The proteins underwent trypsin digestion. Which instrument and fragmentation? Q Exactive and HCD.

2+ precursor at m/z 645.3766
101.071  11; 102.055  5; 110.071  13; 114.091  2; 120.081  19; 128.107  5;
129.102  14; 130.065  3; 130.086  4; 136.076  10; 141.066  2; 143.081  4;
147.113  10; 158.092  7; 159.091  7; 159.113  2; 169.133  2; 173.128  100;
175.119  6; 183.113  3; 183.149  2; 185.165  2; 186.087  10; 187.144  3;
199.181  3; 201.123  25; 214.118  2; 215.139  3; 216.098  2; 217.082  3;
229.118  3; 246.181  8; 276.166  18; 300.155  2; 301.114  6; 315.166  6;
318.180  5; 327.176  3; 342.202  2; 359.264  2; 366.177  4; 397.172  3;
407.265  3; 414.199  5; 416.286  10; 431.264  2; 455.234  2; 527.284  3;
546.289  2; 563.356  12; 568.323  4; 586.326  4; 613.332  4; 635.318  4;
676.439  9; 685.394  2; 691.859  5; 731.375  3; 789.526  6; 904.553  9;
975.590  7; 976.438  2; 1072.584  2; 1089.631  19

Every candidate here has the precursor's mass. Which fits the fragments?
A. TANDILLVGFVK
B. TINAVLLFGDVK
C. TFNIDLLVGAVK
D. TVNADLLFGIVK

Answer: D (TVNADLLFGIVK). Looking at matched b and y ions, we get 2 for A, 3 for B, 2 for C and 12 for D.

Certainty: 0.99
Explained peaks: y1 147.113, y2 246.181, y3 359.264, y4 416.286, y5 563.356, y6 676.439, y7 789.526, y8 904.553, y9 975.590, y10 1089.631, b2 201.123, b3 315.166, y1-H2O 129.102, y1-NH3 130.086, b2-H2O 183.113, a2 173.128, internal NA-CO 158.092, internal NA 186.087, internal VN 214.118, internal DL 229.118, internal ADL 300.155, internal NAD 301.114, internal LFG 318.180, internal DLL 342.202, internal NADL 414.199, internal LLFG 431.264, immonium F 120.081